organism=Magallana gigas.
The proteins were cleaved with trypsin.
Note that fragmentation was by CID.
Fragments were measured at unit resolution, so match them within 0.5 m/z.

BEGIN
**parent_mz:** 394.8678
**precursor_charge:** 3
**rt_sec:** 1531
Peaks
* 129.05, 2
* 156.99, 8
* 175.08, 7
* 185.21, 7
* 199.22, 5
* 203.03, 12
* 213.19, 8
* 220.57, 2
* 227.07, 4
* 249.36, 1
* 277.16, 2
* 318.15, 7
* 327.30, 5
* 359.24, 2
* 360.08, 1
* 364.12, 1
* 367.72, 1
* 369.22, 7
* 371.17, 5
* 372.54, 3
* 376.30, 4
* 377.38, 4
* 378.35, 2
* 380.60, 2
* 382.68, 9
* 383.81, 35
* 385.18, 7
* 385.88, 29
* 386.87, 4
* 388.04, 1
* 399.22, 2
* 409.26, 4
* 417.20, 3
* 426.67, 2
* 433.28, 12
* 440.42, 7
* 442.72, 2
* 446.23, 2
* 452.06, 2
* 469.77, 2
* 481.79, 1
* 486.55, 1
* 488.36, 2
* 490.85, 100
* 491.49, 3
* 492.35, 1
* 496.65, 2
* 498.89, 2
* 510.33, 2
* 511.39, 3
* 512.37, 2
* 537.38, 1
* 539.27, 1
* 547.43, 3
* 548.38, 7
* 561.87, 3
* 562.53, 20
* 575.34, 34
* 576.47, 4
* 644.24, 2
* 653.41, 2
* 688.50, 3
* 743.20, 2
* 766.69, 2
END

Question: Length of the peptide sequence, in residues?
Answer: Peptide length = 11 residues.

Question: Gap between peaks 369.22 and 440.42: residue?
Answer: The interval measures 71.20 and matches alanine (A), residue mass 71.04.

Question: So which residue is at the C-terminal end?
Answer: Arginine, written R.

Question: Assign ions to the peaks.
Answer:
490.85  y9^2+
383.81  y7^2+
433.28  y8^2+
203.03  b2
156.99  y1-H2O or y2^2+
548.38  y10^2+
369.22  y3
318.15  b3
440.42  y4
327.30  y6^2+
417.20  b4
644.24  b6

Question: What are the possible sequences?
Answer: SDDVINVAGHR
Est. probability: 99%

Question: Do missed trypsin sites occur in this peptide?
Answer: The peptide contains none.

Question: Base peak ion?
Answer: The ion at m/z 490.85 is y9^2+, corresponding to the last 9 residues (DVINVAGHR), charge 2+.

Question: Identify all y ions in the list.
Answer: y3, y4, y6, y7, y8, y9 and y10.

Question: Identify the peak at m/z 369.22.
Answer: m/z 369.22 represents y3, namely the last 3 residues (GHR), charge 1+.